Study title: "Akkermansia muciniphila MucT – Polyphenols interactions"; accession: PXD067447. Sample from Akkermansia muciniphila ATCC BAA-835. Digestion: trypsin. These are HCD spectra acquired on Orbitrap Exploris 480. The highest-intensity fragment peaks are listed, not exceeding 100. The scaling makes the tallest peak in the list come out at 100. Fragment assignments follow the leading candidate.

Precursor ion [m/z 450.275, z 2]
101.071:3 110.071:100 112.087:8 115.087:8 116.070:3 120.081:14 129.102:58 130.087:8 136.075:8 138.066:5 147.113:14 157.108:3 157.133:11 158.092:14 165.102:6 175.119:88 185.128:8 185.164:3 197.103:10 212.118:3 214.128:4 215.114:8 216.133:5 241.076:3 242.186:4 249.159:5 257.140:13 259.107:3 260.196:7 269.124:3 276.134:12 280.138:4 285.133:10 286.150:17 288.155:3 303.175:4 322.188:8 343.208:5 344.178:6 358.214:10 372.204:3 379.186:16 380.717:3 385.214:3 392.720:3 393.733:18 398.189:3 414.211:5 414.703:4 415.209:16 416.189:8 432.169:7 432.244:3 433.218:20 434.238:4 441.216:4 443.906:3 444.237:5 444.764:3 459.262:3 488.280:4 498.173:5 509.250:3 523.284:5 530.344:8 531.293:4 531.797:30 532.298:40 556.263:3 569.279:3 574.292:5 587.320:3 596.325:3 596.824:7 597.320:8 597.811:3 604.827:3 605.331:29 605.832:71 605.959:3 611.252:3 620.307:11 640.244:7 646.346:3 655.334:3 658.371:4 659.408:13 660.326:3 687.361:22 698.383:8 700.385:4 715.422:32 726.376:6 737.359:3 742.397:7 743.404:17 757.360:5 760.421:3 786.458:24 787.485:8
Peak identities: 101.071 is Q immonium, 112.087 is R-NH3 immonium, 129.102 is y1-H2O, 130.087 is y1-NH3, 147.113 is y1, 157.133 is a2, 185.128 is b2, 358.214 is y6++, 393.733 is y7++, 530.344 is y4, 715.422 is y6, 786.458 is y7
Proposed peptide: IAGQLNRK - highly likely, 90%
Mods: none
Calculated mass: 898.5348 Da
Bond coverage: 4 of 7
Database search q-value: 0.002
Source protein: Uncharacterized protein (Amuc_1473, B2UL22)
Order not fixed by the main ion series: G3-Q4, L5-R7
Probably mixed in: GRPMNVAR (2+, m/z 450.75): 175.119 is y1, 214.128 is b2, 556.263 is b5, 655.334 is b6, 687.361 is y6, 726.376 is b7